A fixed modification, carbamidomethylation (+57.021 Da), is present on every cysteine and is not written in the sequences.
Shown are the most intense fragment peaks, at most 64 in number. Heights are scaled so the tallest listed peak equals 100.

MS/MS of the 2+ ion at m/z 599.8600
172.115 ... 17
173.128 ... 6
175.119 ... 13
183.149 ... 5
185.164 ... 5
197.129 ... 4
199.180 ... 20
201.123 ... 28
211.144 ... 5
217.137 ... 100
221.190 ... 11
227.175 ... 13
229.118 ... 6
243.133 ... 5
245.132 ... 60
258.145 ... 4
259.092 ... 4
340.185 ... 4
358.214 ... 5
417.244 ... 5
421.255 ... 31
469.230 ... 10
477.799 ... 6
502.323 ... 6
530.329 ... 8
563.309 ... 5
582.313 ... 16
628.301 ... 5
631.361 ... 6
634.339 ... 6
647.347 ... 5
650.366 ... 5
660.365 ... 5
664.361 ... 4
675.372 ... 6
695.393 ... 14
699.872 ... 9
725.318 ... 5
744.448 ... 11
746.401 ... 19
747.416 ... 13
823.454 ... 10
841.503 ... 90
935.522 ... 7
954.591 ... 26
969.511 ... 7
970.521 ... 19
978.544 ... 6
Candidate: MILPLEELLK 0.99
PTMs: none
Calculated monoisotopic mass: 1197.7043 Da
Precursor mass error: +1.0 ppm
Measured neutral mass: 1197.705 Da
Order taken from the database: M1-I2, E7-K10
Annotation: 183.149 LP-CO internal, 199.180 IL-CO internal, 211.144 LP internal, 217.137 a2, 227.175 IL internal, 243.133 LE internal, 245.132 b2, 259.092 EE internal, 340.185 PLE internal, 358.214 b3, 421.255 y7++, 469.230 PLEE internal, 477.799 y8++, 502.323 y4, 582.313 PLEEL internal, 631.361 y5, 695.393 PLEELL internal, 744.448 y6, 841.503 y7, 954.591 y8

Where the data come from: The sample was prepared from Aquifex aeolicus. The sample: strain: VF5; material: cells; medium: SME mineral medium with H2/CO2 and thiosulfate; time: late exponential phase; extract: soluble fraction. Proteins were cut into peptides with trypsin. MS2 spectra: HCD, acquired on Q Exactive.